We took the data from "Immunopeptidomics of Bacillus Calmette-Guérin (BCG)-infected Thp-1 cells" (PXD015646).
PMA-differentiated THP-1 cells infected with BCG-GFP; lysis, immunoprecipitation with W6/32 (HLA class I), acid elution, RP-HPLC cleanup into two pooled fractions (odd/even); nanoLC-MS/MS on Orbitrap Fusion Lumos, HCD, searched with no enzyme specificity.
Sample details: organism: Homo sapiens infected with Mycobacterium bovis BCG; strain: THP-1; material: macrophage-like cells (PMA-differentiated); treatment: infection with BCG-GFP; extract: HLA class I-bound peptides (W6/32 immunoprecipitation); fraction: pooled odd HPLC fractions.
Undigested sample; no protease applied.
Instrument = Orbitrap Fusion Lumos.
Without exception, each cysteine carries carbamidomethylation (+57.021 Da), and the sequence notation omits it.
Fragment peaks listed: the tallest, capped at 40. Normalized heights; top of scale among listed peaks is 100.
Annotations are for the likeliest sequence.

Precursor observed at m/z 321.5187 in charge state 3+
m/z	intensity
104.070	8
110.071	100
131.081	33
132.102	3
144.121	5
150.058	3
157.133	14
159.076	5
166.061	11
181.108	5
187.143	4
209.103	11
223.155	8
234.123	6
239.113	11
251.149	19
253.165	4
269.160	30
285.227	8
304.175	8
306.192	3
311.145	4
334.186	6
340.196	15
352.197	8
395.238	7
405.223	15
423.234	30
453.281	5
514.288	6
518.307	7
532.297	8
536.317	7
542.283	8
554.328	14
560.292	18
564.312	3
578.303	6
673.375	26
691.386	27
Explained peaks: 132.102 [y(1)+] | 269.160 [y(2)+] | 340.196 [y(3)+] | 453.281 [y(4)+] | 554.328 [y(5)+] | 691.386 [y(6)+] | 159.076 [b(2)+] | 251.149 [y(2)-H2O+] | 536.317 [y(5)-H2O+] | 673.375 [y(6)-H2O+] | 131.081 [a(2)+] | 181.108 [int(AH-CO)] | 209.103 [int(AH)] | 239.113 [int(HT)] | 334.186 [int(IHT-H2O)] | 352.197 [int(IHT)] | 423.234 [int(AIHT)] | 110.071 [H immonium]
Potential peptides:
1. SAIHTIAHL 0.99
Modified residues: none; Molecular formula: C43H71N13O12; Matched intensity: 68%; Bonds covered: 7 of 8